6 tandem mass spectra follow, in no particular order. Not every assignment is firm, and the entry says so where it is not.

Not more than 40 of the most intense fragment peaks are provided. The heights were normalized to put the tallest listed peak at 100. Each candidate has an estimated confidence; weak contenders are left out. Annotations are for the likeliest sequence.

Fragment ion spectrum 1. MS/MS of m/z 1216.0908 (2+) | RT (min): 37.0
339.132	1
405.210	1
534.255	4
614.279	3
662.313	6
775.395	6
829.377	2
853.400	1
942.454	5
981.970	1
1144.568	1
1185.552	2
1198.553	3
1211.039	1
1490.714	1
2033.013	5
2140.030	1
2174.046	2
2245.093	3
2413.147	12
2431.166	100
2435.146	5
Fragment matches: y3 405.21; y4 534.26; y5 662.31; y6 775.40; y18 2174.05; y19 2245.09; b6 614.28; b8 829.38; b9 942.45; b11 1185.55; prec 2431.17
Candidate: DAAGLE[+57.0215]SQLQDTQELLQEETR
Reliability: 60%
Other contenders: [+57.0215]-DAAGLESQLQDTQELLQEETR, probability 10%
Precursor neutral mass: 2430.167 Da

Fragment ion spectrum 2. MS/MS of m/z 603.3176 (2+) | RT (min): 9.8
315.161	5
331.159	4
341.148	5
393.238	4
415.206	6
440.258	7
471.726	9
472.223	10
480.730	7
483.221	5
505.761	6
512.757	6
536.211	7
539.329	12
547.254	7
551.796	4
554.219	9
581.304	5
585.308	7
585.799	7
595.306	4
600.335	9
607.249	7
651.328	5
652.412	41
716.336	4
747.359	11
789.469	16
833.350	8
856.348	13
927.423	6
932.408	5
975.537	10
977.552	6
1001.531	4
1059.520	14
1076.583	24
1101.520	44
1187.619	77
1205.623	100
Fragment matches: y3 440.26; y4 539.33; y5 652.41; y6 789.47; y8 975.54; y9 1076.58; b5 554.22; b8++ 480.73; b9 1059.52; b5-H2O 536.21; b8-H2O++ 471.73; prec 1205.62
Candidate: ETGEHLVH[+57.0215]VK
Reliability: 90%
Mods: carbamidomethylation on H8 | Precursor neutral mass: 1204.621 Da | Residues the ladder does not order: G3-E4

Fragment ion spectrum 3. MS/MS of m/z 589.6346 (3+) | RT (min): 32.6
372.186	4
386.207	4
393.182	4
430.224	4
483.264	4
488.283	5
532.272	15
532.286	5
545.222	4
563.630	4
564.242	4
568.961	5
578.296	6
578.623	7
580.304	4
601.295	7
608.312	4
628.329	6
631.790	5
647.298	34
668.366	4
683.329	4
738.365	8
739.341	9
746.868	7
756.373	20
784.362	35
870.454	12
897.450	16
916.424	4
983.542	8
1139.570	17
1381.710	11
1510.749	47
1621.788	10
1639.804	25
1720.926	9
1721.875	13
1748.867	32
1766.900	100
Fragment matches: y4 532.27; y5 647.30; y6 784.36; y7 897.45; y9 1139.57; y11 1381.71; y12 1510.75; b3 386.21; b5 628.33; b7 870.45; b8 983.54; y12-H2O++ 746.87; y13-NH3 1621.79; b8-H2O++ 483.26; prec 1766.90
Candidate: KQELEEILHDLES[+27.9949]R
Reliability: 85%
Mods: formylation on S13 | Precursor neutral mass: 1765.882 Da | Residues the ladder does not order: K1-Q2, L4-E5, E6-I7, L11-R14

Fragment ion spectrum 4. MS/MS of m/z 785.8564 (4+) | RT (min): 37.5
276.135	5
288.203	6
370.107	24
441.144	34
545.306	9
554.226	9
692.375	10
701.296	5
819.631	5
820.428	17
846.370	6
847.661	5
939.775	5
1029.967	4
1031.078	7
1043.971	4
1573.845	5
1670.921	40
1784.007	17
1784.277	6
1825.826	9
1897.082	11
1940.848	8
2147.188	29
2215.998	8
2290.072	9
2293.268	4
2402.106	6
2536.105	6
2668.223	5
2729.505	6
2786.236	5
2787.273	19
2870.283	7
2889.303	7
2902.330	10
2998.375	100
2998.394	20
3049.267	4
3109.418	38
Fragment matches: y4 545.31; y5 692.38; y6 820.43
Candidate: [+57.0215]-FTLDC[+57.0215]THPVEDGIMDAANFEQFLQER
Reliability: 15%
Other contenders: FTLDC[+57.0215]TH[+57.0215]PVEDGIMDAANFEQFLQER, probability 5%
Precursor neutral mass: 3139.396 Da

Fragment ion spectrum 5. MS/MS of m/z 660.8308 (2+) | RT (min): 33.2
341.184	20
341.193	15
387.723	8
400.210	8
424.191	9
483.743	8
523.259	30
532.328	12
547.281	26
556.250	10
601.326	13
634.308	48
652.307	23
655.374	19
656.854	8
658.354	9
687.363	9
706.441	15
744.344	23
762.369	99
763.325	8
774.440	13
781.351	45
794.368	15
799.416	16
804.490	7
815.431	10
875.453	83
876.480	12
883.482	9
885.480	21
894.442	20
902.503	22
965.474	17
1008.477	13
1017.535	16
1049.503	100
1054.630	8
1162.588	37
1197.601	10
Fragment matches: y3 547.28; y4 634.31; y5 762.37; y6 875.45; y7 1049.50; y8 1162.59
Candidate: SAIC[+71.0371]IQSWWR
Reliability: 90%
Mods: propionamide on C4 | Precursor neutral mass: 1319.647 Da | Residues the ladder does not order: S1-A2, W8-R10

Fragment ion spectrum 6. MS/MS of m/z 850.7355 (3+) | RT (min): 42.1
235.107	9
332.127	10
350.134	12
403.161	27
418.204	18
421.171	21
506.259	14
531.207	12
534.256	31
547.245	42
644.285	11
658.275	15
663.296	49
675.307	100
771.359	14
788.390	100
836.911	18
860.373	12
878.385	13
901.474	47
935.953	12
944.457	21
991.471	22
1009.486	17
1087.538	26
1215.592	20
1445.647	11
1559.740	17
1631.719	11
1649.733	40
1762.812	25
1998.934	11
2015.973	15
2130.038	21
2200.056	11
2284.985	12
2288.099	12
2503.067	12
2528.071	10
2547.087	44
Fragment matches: y3 418.20; y4 547.25; y5 675.31; y6 788.39; y7 901.47; y8 1087.54; y9 1215.59; y12 1559.74; y13++ 836.91; y15++ 944.46; y17 2130.04; y19 2288.10; b3 350.13; b4 421.17; b5 534.26; b6 663.30; b8 878.39; b9 991.47; b14 1649.73; b15 1762.81; y5-NH3 658.28; y6-NH3 771.36; y15-NH3++ 935.95; y16-H2O 1998.93; b3-H2O 332.13; b4-H2O 403.16; b8-H2O 860.37; b13-H2O 1445.65; b14-H2O 1631.72; a2 235.11; a5 506.26; DTQE[+57.0215] internal 531.21
Candidate: DFSALESQLQDTQE[+57.0215]LLQEENR
Reliability: 90%
Mods: carbamidomethylation on E14 | Precursor neutral mass: 2549.185 Da | Residues the ladder does not order: D1-F2, S7-Q8, Q10-T12, E19-R21

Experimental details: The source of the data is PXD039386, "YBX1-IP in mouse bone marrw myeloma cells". In terms of species, the sample is from Mus musculus. Sample conditions: material: bone marrow myeloma cells; treatment: immunoprecipitation with anti-YBX1 antibody; extract: YBX1 immunoprecipitate, in-gel trypsin digest. Digestion protease: trypsin. Mass spectrometer Q Exactive HF, fragmentation CID.